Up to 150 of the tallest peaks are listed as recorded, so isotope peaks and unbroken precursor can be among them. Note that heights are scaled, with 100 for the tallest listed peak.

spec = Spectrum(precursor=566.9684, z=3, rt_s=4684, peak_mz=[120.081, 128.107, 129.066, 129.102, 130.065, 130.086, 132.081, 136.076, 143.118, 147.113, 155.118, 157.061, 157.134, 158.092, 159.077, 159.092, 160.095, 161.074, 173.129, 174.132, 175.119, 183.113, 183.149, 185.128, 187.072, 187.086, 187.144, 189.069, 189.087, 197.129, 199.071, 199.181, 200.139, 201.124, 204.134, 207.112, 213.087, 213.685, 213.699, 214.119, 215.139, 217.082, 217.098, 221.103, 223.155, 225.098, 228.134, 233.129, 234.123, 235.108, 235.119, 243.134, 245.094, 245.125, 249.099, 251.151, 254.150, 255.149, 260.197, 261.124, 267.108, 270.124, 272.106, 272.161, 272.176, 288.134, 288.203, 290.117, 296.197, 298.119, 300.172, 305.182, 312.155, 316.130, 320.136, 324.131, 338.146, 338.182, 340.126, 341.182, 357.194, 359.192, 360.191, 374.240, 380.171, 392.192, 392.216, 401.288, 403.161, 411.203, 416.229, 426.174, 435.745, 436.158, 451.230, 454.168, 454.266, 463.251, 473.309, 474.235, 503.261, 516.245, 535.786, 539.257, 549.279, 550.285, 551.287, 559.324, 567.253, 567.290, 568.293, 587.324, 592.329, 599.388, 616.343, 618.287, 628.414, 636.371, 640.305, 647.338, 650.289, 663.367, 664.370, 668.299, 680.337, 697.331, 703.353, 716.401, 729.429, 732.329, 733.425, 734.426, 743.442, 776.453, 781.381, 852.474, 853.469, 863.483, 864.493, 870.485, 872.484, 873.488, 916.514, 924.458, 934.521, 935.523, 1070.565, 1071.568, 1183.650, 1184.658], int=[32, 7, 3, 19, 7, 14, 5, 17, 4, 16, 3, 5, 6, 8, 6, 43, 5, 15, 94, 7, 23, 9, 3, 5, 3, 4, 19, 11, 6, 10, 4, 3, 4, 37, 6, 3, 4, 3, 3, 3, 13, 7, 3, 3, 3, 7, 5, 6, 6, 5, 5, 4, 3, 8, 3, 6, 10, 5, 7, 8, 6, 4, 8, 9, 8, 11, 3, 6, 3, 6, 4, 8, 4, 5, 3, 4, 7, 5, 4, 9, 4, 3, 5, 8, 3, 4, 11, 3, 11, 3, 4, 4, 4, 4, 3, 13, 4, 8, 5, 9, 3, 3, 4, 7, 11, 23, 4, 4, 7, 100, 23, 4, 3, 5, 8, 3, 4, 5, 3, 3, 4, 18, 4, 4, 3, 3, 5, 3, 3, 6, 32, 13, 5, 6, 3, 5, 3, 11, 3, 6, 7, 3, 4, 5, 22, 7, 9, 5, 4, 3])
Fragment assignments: y1 at 147.113, y2 at 260.197, y3 at 374.240, y4 at 473.309, y5 at 636.371, y6 at 733.425, y7 at 870.485, y7^2+ at 435.745, y9 at 1070.565, y9^2+ at 535.786, y10 at 1183.650, y10^2+ at 592.329, b2 at 201.124, b4 at 516.245, y1-H2O at 129.102, y1-NH3 at 130.086, y6-NH3 at 716.401, b2-H2O at 183.113, b3-H2O at 312.155, a2 at 173.129, internal AEH-H2O at 320.136, internal AEH at 338.146, internal PYV at 360.191, internal SEW at 403.161, internal LAEH at 451.230, internal PYVN at 474.235, Imm-Y at 136.076, Imm-W at 159.092, Imm-W M+1 at 160.095, a2 M+1 at 174.132, y6 M+1 at 734.426, y9 M+1 at 1071.568, y10 M+1 at 1184.658
ID: ISEWLAEHPYVNLK
Conf.: almost certain
Elemental formula: C80H119N19O22 | Theoretical neutral mass: 1697.8777 Da | Error: +3.3 ppm | Bond coverage: 10 of 13 | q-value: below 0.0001 | Measured neutral mass: 1697.883 Da | Order not shown by the fragments: I1-S2, E3-W4, A6-E7

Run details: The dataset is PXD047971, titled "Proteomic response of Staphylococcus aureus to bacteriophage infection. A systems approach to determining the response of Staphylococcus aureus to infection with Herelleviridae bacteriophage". The sample under study is from Staphylococcus aureus. Conditions of this sample: strain: SA191REV (sequence type 239); material: cells; medium: LB. The sample was digested using trypsin. Source instrument: Q Exactive HF.